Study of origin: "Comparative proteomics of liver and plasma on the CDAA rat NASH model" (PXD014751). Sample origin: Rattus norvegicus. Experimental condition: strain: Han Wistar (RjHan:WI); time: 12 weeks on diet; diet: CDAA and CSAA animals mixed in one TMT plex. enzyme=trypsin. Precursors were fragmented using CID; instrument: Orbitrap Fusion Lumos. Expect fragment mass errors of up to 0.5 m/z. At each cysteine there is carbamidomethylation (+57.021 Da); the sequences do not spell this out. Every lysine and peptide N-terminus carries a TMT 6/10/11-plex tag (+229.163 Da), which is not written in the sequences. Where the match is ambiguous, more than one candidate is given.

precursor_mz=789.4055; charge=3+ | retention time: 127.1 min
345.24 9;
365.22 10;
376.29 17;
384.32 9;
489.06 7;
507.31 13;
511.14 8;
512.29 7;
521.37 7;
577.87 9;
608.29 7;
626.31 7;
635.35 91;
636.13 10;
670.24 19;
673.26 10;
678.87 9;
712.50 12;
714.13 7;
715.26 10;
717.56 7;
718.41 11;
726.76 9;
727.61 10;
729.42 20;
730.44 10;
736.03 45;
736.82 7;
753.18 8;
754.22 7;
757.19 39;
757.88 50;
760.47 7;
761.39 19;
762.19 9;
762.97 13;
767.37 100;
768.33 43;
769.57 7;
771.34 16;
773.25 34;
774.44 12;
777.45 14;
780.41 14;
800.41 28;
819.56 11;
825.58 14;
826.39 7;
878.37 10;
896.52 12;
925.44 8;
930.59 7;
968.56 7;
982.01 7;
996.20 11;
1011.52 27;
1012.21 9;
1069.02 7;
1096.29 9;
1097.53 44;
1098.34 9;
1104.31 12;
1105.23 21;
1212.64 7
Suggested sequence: DLRDPSQIDSNEPYMK
Confidence in the match: confident
Theoretical neutral mass: 2365.1990 Da
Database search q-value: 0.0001
Source protein: Eukaryotic translation initiation factor 3 subunit I (Eif3i, B0BNA7)
Location: 126-141
Protein's organism: Rattus norvegicus
Termini: one end was not made by the enzyme
Interpreted peaks:
345.24 9 "b1";
365.22 10 "b4^2+";
376.29 17 "y1";
384.32 9 "y4^2+";
489.06 7 "n/a";
507.31 13 "y2";
511.14 8 "n/a";
512.29 7 "n/a";
521.37 7 "b7^2+";
577.87 9 "b8^2+";
608.29 7 "n/a";
626.31 7 "b9-H2O^2+";
635.35 91 "b9^2+";
636.13 10 "n/a";
670.24 19 "n/a";
673.26 10 "n/a";
678.87 9 "b10^2+";
712.50 12 "n/a";
714.13 7 "n/a";
715.26 10 "n/a";
717.56 7 "n/a";
718.41 11 "n/a";
726.76 9 "n/a";
727.61 10 "n/a";
729.42 20 "b4";
730.44 10 "b4 iso1";
736.03 45 "b11^2+";
736.82 7 "n/a";
753.18 8 "n/a";
754.22 7 "n/a";
757.19 39 "n/a";
757.88 50 "n/a";
760.47 7 "n/a";
761.39 19 "n/a";
762.19 9 "n/a";
762.97 13 "n/a";
767.37 100 "y4";
768.33 43 "y4 iso1";
769.57 7 "n/a";
771.34 16 "y11^2+";
773.25 34 "n/a";
774.44 12 "n/a";
777.45 14 "n/a";
780.41 14 "n/a";
800.41 28 "b12^2+";
819.56 11 "y12^2+";
825.58 14 "n/a";
826.39 7 "n/a";
878.37 10 "n/a";
896.52 12 "y5";
925.44 8 "n/a";
930.59 7 "b14^2+";
968.56 7 "n/a";
982.01 7 "n/a";
996.20 11 "b15^2+";
1011.52 27 "y15^2+";
1012.21 9 "n/a";
1069.02 7 "n/a";
1096.29 9 "n/a";
1097.53 44 "y7";
1098.34 9 "y7 iso1";
1104.31 12 "n/a";
1105.23 21 "n/a";
1212.64 7 "y8"